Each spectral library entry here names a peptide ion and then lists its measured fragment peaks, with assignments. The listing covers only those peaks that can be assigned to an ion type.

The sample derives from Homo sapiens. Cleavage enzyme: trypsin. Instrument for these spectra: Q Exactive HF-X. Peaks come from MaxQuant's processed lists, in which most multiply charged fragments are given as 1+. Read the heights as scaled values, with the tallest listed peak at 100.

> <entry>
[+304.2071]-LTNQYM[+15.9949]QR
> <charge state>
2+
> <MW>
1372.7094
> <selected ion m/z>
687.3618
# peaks
[112.087, 14] Imm-R-17
[136.076, 54] Imm-Y
[157.109, 7] y1-18
[158.093, 25] y1-17
[175.119, 96] y1
[286.153, 100] y2-17
[303.178, 24] y2
[305.215, 39] whole tag
[386.215, 11] y3-64
[390.304, 21] a1
[418.299, 64] b1
[519.347, 20] b2
[549.278, 13] y4-64
[633.390, 29] b3
[677.337, 13] y5-64
[733.453, 17] a4
[761.450, 85] b4
[791.380, 10] y6-64
[892.428, 56] y7-64
[896.517, 80] a5
[907.487, 8] b5-17
[924.511, 27] b5
[1007.549, 11] b6-64
Assignment confidence: 99%

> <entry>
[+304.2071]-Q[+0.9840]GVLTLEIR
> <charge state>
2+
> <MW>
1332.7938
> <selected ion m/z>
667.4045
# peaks
[112.087, 8] Imm-R-17
[157.108, 5] y1-18
[158.092, 17] y1-17
[175.119, 100] y1
[271.173, 16] y2-17
[288.203, 70] y2
[305.214, 28] whole tag
[400.220, 6] y3-17
[406.263, 21] a1
[417.246, 17] y3
[434.259, 6] b1
[491.280, 4] b2
[562.353, 4] a3
[590.349, 11] b3
[631.377, 3] y5
[703.432, 8] b4
[744.461, 4] y6
[786.471, 12] b5-18
[804.478, 6] b5
[900.553, 15] y8
[1046.604, 6] b7
Assignment confidence: 99%

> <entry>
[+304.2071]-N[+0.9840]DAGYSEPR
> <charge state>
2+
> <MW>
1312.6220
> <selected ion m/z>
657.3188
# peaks
[112.087, 5] Imm-R-17
[136.076, 11] Imm-Y
[158.092, 7] y1-17
[175.119, 29] y1
[254.160, 3] y2-18
[255.145, 33] y2-17
[272.172, 100] y2
[305.214, 4] whole tag
[384.187, 2] y3-17
[392.246, 3] a1
[420.242, 5] b1
[535.270, 9] b2
[606.307, 5] b3
[663.328, 11] b4
[708.331, 4] y6
[779.369, 47] y7
[798.397, 5] a5
[826.389, 8] b5
[894.398, 35] y8
[913.422, 8] b6
[1024.458, 4] b7-18
[1042.465, 7] b7
[1313.629, 41] p
Assignment confidence: 99%

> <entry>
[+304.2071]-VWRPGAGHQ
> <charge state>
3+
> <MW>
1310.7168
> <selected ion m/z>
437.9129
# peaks
[110.072, 100] Imm-H
[112.087, 4] Imm-R-17
[147.077, 32] y1
[155.082, 2] int(PG)
[159.092, 10] Imm-W
[167.093, 4] int(GH-28)
[195.088, 4] int(GH)
[226.119, 2] int(PGA)
[284.136, 5] y2
[305.215, 5] whole tag
[341.158, 2] y3
[343.189, 2] int(WR)
[376.288, 4] a1
[404.283, 13] b1
[420.199, 5] int(PGAGH)
[469.217, 2] y5
[549.243, 2] y6-17
[566.269, 7] y6
[590.367, 2] b2
[705.343, 1] y7-17
[729.438, 7] b3-17
[746.464, 6] b3
[891.425, 1] y8-17
[900.540, 2] b5
[908.447, 7] y8
[943.581, 7] a6
[971.576, 4] b6
[1000.602, 28] a7
[1028.598, 32] b7
[1137.661, 17] a8
[1165.663, 2] b8
[1311.734, 4] p
Assignment confidence: 99%